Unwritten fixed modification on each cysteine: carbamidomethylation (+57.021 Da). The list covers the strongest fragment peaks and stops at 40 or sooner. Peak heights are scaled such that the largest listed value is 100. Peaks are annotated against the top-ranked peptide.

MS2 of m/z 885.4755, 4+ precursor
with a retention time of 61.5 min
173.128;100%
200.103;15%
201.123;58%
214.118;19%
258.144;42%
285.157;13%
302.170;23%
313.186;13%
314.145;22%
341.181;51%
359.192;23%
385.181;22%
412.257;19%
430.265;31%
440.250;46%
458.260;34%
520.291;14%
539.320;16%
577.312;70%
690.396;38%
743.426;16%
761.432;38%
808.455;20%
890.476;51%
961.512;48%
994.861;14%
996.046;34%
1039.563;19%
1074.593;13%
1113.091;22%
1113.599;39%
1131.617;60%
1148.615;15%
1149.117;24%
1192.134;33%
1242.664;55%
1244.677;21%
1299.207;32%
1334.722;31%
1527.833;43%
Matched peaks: 520.291 [y4], 577.312 [y5], 690.396 [y6], 761.432 [y7], 890.476 [y8], 961.512 [y9], 1074.593 [y10], 1131.617 [y11], 1527.833 [y14], 996.046 [y18++], 1039.563 [y19++], 1113.091 [y20++], 1148.615 [y21++], 1192.134 [y22++], 1299.207 [y24++], 1334.722 [y25++], 201.123 [b2], 302.170 [b3], 359.192 [b4], 458.260 [b5], 1242.664 [b13], 743.426 [y7-H2O], 1113.599 [y11-H2O], 341.181 [b4-H2O], 440.250 [b5-H2O], 539.320 [b6-H2O], 173.128 [a2], 430.265 [a5], 200.103 [int AQ], 214.118 [int VN], 258.144 [int TGV], 285.157 [int VNA], 313.186 [int VVN], 314.145 [int NAQ], 385.181 [int NAQA], 1149.117 [y21++ M+1]
Rank 1: SLTGVVNAQALTSAFSPHTKPWIGLAEALGTLMR as its M+1 isotope (possible, 50%); else SLTGVVN[Deamidated]AQALTSAFSPHTKPWIGLAEALGTLMR (unlikely, 20%); else SLTGVVNAQ[Deamidated]ALTSAFSPHTKPWIGLAEALGTLMR (unlikely, 15%)
Protein's organism: Homo sapiens
Measured neutral mass: 3537.873 Da (M+1 peak)

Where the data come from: Organism: Homo sapiens. Enzymatic digestion was performed using trypsin. The data were collected using HCD fragmentation.